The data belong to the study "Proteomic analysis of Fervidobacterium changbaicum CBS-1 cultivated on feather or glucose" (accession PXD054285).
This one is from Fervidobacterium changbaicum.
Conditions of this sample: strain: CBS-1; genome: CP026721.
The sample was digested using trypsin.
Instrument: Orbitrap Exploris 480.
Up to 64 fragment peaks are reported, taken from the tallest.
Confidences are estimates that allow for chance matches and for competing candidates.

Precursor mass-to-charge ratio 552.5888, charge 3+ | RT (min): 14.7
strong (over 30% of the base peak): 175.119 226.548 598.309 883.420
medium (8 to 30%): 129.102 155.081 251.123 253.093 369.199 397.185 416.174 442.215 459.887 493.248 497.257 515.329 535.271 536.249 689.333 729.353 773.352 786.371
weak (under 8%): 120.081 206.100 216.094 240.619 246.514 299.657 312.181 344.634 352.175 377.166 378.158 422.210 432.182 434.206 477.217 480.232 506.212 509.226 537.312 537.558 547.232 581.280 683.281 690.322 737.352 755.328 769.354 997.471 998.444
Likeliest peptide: MFHDKNPGMTQGHR
Confidence: 0.99
Modifications: none
Mass error: -0.7 ppm
Matched intensity: 57%
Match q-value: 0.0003
Ions assigned: Imm-F (120.081), PG internal (155.081), y1 (175.119), y4-NH3²⁺ (240.619), a2 (251.123), HD internal (253.093), y5²⁺ (299.657), y2 (312.181), y3-NH3 (352.175), y3 (369.199), b3 (416.174), y8²⁺ (442.215), y12³⁺ (459.887), y4-NH3 (480.232), y4 (497.257), y5-NH3 (581.280), y5 (598.309), y12²⁺ (689.333), y6 (729.353), b6-H2O (755.328), y7-NH3 (769.354), b6 (773.352), y7 (786.371), y8 (883.420), y9 (997.471)